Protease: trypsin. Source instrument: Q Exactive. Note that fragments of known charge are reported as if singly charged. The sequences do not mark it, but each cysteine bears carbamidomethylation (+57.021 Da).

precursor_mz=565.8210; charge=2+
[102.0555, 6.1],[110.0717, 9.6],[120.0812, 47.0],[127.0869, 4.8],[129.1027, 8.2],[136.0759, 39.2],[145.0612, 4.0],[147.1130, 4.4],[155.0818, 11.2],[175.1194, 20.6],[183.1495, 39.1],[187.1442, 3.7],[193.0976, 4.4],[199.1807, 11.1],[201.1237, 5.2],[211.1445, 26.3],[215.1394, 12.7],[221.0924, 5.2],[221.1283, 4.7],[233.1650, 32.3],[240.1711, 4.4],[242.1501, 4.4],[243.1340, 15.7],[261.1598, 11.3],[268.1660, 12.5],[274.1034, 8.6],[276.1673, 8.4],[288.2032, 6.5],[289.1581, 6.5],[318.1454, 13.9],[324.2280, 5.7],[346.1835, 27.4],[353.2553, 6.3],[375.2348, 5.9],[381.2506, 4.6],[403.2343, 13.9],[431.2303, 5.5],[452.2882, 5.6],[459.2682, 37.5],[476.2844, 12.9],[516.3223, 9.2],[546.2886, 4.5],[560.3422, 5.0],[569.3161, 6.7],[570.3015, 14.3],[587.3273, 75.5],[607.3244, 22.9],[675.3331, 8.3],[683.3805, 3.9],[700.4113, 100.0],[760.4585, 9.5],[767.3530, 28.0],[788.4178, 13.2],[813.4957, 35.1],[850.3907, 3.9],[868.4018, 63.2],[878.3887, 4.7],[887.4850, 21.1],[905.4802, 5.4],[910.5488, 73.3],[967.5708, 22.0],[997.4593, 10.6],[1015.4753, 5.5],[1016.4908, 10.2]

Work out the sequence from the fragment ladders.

Precursor at m/z 565.8210 and 2+, hence neutral mass 1129.627 Da.

y series (read from the C-terminus; start 19.018, water plus a proton):
y1 175.1194: +156.1016 = R
y3 346.1835: +171.0641 = a gap (could be G + N, in either order)
y4 459.2682: +113.0847 = L/I
y5 587.3273: +128.0591 = Q
y6 700.4113: +113.0840 = L/I
y7 813.4957: +113.0844 = L/I
y8 910.5488: +97.0531 = P
y9 967.5708: +57.0220 = G
Remainder from the last y ion to MH+: 163.06 = Y

Reading from the N-terminal end, the b series starts at a proton (1.007):
b2 221.0924: +220.0851 = a gap (could be G + Y, in either order)
b3 318.1454: +97.0530 = P
b4 431.2303: +113.0849 = L/I

Putting the steps together: YGPLLQL[gap 171.0641]R. This is not a full sequence. Read L as L or I.

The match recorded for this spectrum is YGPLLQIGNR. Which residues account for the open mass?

171.0641: GN, 171.064 by calculation
The whole peptide comes to 1129.624 Da, against 1129.627 measured.

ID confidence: confident
Explained peaks: {"175.1194": "y1", "346.1835": "y3", "459.2682": "y4", "587.3273": "y5", "700.4113": "y6", "813.4957": "y7", "910.5488": "y8", "967.5708": "y9", "221.0924": "b2", "318.1454": "b3", "431.2303": "b4", "570.3015": "y5-NH3", "683.3805": "y6-NH3", "193.0976": "a2", "403.2343": "a4", "127.0869": "internal GP-CO", "155.0818": "internal GP", "183.1495": "internal PL-CO", "211.1445": "internal PL", "242.1501": "internal LQ", "268.1660": "internal GPL", "324.2280": "internal PLL", "381.2506": "internal GPLL", "452.2882": "internal PLLQ", "136.0759": "imm. Y"}